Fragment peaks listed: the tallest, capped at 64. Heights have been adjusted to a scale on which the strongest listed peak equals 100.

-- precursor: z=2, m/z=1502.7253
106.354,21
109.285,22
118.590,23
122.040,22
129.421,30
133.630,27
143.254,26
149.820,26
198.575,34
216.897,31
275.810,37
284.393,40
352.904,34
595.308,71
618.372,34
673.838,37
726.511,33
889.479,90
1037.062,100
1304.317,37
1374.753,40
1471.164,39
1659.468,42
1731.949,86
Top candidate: ETDDDNNQPPFPFIC[+57.0215]LLVSGGNSQIVK
Conf.: 60%
Other contenders: something else 40%
Fragment assignments:
| m/z | ion |
|---|---|
| 889.479 | y9 |
| 1037.062 | y19(2+) |
| 1374.753 | y13 |
| 1731.949 | y16 |

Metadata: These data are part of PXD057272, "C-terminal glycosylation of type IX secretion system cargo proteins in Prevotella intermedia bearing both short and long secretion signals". Source organism: Prevotella intermedia ATCC 25611 = DSM 20706. Conditions of this sample: strain: ATCC 25611; medium: brain-heart infusion and tryptic soy broth with hemin, vitamin K and cysteine; time: 24 h growth. Proteins were digested with trypsin. Spectrometer: Orbitrap Fusion Lumos.